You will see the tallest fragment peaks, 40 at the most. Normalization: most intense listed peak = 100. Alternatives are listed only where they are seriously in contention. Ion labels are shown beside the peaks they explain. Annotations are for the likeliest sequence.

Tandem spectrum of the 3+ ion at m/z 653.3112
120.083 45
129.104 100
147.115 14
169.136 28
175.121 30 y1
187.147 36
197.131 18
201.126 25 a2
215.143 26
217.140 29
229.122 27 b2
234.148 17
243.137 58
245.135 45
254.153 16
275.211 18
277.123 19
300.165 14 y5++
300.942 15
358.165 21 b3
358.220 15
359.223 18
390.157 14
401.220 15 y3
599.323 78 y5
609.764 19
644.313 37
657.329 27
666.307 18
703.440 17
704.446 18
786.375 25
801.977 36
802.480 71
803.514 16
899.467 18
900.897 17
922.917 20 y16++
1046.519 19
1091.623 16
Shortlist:
  IDELMAAVDSYIPTPER with a calcium ion in place of two protons (+37.947 Da) (unlocalised): uncertain, 40%
  none of these: uncertain, 60%

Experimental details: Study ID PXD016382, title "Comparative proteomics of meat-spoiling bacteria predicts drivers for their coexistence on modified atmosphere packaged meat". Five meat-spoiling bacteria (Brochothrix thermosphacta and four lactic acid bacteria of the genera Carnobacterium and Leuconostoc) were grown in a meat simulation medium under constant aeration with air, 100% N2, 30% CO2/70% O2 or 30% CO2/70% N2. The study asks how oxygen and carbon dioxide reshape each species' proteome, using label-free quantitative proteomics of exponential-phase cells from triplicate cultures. For digestion, trypsin was used. The spectra come from Q Exactive HF-X, and fragmentation was by HCD.